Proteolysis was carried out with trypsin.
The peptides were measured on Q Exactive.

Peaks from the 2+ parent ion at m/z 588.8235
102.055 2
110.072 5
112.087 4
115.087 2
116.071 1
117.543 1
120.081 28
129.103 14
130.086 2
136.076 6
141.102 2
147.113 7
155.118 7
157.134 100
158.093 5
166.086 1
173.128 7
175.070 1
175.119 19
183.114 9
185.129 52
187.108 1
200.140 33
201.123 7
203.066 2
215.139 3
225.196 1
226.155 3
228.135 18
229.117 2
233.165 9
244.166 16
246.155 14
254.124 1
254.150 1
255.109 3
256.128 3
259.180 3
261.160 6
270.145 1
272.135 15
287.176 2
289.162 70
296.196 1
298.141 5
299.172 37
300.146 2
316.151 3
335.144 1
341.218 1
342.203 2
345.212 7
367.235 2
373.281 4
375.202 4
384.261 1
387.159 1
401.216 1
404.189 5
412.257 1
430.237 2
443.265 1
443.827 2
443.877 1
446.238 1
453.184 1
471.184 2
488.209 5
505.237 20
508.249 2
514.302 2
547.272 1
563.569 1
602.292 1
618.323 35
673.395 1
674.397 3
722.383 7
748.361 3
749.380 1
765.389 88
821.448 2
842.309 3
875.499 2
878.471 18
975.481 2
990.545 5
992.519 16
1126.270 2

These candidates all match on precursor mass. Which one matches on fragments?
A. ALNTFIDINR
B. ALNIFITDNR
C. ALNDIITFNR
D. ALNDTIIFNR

It is B, ALNIFITDNR. How many b and y ions does each candidate match? 6 for A, 11 for B, 6 for C and 6 for D.

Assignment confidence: firm, 99%
Annotated peaks: 157.13 a2 | 765.39 y6 | 289.16 y2 | 185.13 b2 | 299.17 b3 | 618.32 y5 | 200.14 int(LN-CO) | 120.08 imm. F | 505.24 y4 | 175.12 y1 | 878.47 y7 | 228.14 int(LN) | 992.52 y8 | 272.14 y2-NH3 | 233.17 int(IF-CO) | 261.16 int(IF) | 404.19 y3 | 158.09 y1-NH3 | 488.21 y4-NH3 | 112.09 imm. R-NH3 | 375.20 int(NIF) | 215.14 int(IT) | 748.36 y6-NH3 | 384.26 a4 | 412.26 b4 | 341.22 int(LNI) | 387.16 y3-NH3
Likely interfering peptide: NM[+15.9949]HADADAVVTLFDAR, charge 3, m/z 587.95; its peaks: 246.16 y2 | 508.25 y4 | 722.38 y6 | 821.45 y7 | 842.31 b8